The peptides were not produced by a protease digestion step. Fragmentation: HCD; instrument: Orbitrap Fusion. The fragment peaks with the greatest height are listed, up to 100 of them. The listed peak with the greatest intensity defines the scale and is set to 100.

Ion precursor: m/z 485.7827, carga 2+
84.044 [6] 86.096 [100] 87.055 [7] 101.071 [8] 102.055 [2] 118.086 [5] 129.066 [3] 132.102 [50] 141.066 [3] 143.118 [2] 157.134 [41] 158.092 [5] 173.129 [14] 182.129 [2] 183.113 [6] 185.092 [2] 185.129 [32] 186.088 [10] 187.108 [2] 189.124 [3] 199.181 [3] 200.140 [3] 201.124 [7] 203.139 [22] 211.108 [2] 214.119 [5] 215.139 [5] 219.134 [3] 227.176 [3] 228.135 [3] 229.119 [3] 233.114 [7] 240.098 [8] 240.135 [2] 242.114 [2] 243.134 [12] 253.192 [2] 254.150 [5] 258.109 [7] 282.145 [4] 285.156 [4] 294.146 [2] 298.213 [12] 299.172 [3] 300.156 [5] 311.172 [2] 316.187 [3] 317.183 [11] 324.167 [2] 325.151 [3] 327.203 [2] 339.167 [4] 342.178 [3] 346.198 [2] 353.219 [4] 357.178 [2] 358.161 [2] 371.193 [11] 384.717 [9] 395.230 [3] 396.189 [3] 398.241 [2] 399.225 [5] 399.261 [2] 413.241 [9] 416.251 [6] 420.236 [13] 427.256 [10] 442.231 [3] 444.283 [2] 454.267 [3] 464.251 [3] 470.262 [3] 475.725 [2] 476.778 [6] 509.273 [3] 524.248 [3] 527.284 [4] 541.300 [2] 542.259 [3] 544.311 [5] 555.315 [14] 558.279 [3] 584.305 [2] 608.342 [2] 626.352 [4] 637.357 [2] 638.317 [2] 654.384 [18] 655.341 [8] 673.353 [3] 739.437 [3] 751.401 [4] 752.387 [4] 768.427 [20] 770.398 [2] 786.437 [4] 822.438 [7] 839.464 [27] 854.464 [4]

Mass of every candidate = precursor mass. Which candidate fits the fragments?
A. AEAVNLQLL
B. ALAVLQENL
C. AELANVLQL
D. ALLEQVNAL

The answer is D. Matched fragment ions of the b and y series: 3 for A, 4 for B, 2 for C and 14 for D.

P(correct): 0.99
Identified fragments:
ion	m/z
imm. E-H2O	84.044
imm. L/I	86.096
imm. N	87.055
imm. Q	101.071
imm. E	102.055
y1	132.102
a2	157.134
int. NA-CO	158.092
b2	185.129
int. NA	186.088
int. LL-CO	199.181
int. QV-CO	200.140
y2	203.139
int. VN	214.119
int. LE-CO	215.139
int. LL	227.176
int. QV	228.135
int. EQ-H2O	240.098
int. LE	243.134
int. EQ	258.109
int. VNA	285.156
b3	298.213
y3-H2O	299.172
y3-NH3	300.156
y3	317.183
int. EQV-H2O	339.167
int. QVN	342.178
int. EQV	357.178
int. LEQ	371.193
y4-H2O	398.241
y4-NH3	399.225
a4	399.261
y4	416.251
b4	427.256
int. LEQV	470.262
precursor-H2O++	476.778
y5-NH3	527.284
y5	544.311
b5	555.315
b6-NH3	637.357
b6	654.384
y6-H2O	655.341
y6	673.353
b7-NH3	751.401
b7	768.427
y7	786.437
b8-NH3	822.438
b8	839.464
Probably co-isolated: SILEDPPSI (2+), giving b2 201.124, y2 219.134, y3 316.187, y4 413.241, b5 558.279, b7 752.387, y7 770.398